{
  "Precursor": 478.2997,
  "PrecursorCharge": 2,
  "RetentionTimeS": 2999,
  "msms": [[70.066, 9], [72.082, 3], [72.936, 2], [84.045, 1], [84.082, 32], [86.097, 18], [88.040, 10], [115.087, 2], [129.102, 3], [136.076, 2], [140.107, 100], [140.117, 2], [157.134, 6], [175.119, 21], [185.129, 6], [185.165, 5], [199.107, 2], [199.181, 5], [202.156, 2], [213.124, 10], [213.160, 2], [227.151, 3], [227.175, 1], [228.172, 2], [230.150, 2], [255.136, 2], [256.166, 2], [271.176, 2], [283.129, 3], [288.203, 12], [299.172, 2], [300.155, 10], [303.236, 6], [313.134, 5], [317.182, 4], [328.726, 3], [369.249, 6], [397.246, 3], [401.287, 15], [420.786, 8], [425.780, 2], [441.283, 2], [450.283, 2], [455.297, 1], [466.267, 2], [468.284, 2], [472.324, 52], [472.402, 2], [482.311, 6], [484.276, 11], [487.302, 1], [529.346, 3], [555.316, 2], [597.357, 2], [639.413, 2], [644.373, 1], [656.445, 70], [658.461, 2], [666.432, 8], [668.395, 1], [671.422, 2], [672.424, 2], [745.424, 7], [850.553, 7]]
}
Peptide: DK[+56.0262]LAAILR
Match confidence: 90%
Modified residues: propionylation on K2
Formula: C43H78N12O12
Calculated monoisotopic mass: 954.5862 Da
Error: -1.4 ppm
Matched intensity: 51%
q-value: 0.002
Organism: Homo sapiens
Observed mass: 954.585 Da
Identified fragments: 86.097 imm(L/I); 88.040 a1; 157.134 int. LA-28; 175.119 y1; 185.129 int. LA; 199.181 int. IL-28; 227.175 int. IL; 256.166 int. LAA; 271.176 y2-17; 283.129 b2-17; 288.203 y2; 300.155 b2; 328.726 y6^2+; 369.249 int. K[+56.0262]LA; 401.287 y3; 420.786 y7^2+; 455.297 y4-17; 466.267 b4-18; 472.324 y4; 484.276 b4; 555.316 b5; 639.413 y6-17; 656.445 y6; 668.395 b6

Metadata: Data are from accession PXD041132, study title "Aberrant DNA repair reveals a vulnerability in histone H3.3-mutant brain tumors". Derived from Homo sapiens. Conditions of this sample: strain: U2OS; material: cells (histone gel bands from total extract). Digestion was done with trypsin. How were the spectra acquired? On Q Exactive HF, using HCD.